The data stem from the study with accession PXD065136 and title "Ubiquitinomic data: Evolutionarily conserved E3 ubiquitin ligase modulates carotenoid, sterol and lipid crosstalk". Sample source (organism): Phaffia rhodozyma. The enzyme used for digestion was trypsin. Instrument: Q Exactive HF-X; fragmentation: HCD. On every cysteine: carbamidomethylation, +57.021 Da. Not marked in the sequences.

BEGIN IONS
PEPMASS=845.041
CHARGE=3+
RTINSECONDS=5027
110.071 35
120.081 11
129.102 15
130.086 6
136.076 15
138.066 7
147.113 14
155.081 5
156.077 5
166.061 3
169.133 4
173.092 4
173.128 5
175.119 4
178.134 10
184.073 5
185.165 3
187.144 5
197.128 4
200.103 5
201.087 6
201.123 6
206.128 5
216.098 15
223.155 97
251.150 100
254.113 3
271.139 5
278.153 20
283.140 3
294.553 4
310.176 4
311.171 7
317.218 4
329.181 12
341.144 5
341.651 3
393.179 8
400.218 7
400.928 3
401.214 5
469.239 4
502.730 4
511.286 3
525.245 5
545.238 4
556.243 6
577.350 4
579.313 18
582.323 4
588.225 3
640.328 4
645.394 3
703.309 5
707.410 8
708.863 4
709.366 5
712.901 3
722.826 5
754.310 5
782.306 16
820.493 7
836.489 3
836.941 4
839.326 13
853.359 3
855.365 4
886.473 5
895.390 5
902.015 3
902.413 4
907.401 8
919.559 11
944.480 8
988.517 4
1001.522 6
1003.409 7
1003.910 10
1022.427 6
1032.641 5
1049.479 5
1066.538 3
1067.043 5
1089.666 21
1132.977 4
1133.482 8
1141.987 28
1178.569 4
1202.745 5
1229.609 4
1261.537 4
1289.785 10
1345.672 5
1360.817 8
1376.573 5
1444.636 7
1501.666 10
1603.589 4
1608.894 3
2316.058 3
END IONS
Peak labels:
y1 147.113
y2 278.153
y3 393.179
y4 556.243
y5 703.309
y7 907.401
y8 1022.427
y12 1444.636
y12^2 722.826
y13 1501.666
y20^2 1141.987
b2 251.150
b8 895.390
b10^2 545.238
y1-18 129.102
y1-17 130.086
y20-18^2 1132.977
y20-17^2 1133.482
a2 223.155
int. PG 155.081
int. PGCCL 588.225
Imm-H 110.071
Imm-F 120.081
Imm-Y 136.076
Peptide call: HLPGCCLGHGPPIDDGFFYDMK (confidence 98%)
Intensity explained: 49%
Cleavages seen: 11 of 21
Measured neutral mass: 2532.101 Da
Residues whose order the peaks leave open: H1-L2, P3-G8, P11-D14, G16-F17